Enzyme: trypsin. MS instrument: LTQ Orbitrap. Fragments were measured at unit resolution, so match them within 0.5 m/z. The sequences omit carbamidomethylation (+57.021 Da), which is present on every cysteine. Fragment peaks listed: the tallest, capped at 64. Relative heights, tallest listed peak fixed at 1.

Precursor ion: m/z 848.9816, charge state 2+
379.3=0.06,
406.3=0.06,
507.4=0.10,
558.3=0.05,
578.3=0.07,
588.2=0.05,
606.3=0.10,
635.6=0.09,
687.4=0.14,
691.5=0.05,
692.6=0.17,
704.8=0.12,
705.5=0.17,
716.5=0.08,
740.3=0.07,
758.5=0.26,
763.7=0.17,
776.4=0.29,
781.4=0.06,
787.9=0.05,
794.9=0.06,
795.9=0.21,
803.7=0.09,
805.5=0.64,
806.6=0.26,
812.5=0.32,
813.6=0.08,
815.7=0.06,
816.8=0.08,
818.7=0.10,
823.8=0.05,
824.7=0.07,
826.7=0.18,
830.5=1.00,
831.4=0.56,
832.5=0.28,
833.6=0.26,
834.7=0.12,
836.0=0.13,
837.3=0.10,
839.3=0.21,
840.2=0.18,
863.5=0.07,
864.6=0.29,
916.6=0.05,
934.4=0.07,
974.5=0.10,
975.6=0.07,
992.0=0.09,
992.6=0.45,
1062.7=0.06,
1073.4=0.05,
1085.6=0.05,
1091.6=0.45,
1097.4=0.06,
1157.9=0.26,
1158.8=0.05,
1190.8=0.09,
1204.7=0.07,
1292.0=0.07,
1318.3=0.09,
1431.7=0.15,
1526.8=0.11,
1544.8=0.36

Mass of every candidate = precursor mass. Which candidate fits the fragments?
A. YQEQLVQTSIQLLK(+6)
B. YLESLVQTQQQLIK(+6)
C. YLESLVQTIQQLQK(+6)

The answer is B.

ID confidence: 0.99
Assignments: y3 at 379.3; b3 at 406.3; y4 at 507.4; a5 at 578.3; b5-H2O at 588.2; b5 at 606.3; y5 at 635.6; b6-H2O at 687.4; b6 at 705.5; y13-H2O++ at 758.5; y6 at 763.7; y7 at 864.6; b8-H2O at 916.6; b8 at 934.4; y8-H2O at 974.5; y8 at 992.6; b9 at 1062.7; y9 at 1091.6; b10 at 1190.8; y10 at 1204.7; y11 at 1292.0; b12 at 1431.7; b13-H2O at 1526.8; b13 at 1544.8